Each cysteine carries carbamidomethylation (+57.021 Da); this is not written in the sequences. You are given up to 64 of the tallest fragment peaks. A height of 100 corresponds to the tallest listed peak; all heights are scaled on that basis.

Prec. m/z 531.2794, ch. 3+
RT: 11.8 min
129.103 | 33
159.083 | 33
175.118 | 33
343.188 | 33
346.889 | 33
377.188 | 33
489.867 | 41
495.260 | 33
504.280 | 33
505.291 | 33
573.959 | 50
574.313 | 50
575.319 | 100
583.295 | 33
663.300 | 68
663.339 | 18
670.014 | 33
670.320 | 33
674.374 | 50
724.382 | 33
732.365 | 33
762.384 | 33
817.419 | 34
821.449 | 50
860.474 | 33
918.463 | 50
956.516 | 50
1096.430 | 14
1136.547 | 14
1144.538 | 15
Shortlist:
#1 KGPYHTSFVATVER, very high, 99%
Explained intensity: 37%; Backbone bonds with an ion: 7 of 13; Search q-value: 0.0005; Stretches of unproven order: G2-H5, T6-S7, T11-E13
Peak annotations: 175.118 is y1 | 377.188 is b7-H2O^2 | 504.280 is y4 | 575.319 is y5 | 583.295 is b5 | 674.374 is y6 | 732.365 is y13^2 | 821.449 is y7 | 918.463 is b8

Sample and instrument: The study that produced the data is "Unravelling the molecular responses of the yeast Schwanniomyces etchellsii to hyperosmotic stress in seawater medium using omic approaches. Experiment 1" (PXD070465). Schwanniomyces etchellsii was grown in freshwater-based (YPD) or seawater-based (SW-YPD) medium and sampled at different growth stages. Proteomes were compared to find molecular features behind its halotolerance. Conditions of this sample: organism: Schwanniomyces etchellsii; strain: CECT 11406; material: yeast cells. Protease for the digest: trypsin. Instrument for these spectra: TripleTOF 6600+.